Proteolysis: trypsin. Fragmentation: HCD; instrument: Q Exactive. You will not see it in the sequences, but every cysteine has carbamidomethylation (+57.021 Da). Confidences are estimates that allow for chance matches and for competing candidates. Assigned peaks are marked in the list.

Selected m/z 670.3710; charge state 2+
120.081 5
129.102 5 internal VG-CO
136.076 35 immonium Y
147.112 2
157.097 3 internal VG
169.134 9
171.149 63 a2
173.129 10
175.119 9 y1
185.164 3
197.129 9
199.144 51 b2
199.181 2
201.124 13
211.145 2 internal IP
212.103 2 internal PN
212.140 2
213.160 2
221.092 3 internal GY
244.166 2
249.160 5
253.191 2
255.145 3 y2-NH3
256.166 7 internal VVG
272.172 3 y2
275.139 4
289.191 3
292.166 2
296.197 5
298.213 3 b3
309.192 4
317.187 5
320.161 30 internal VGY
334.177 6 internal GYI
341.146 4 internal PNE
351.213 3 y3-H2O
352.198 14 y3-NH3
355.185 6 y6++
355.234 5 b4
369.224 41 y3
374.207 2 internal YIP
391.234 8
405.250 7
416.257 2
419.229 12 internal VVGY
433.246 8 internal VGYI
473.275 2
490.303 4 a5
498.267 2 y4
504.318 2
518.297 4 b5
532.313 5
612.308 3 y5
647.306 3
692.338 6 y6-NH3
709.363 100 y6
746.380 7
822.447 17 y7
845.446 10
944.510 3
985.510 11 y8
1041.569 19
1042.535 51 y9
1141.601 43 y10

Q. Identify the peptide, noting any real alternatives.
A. VVVGYIPNEPPR
Confidence: almost certain

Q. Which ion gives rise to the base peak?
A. Peak m/z 709.363 -> y6: the last 6 residues (PNEPPR), charge 1+.

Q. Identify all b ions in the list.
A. b2, b3, b4 and b5.

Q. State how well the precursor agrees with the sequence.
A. The mass error is -1.6 ppm, as the calculated m/z is 670.3721.

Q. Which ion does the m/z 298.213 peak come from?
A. m/z: 298.213 | Ion: b3 | Description: the first 3 residues (VVV), charge 1+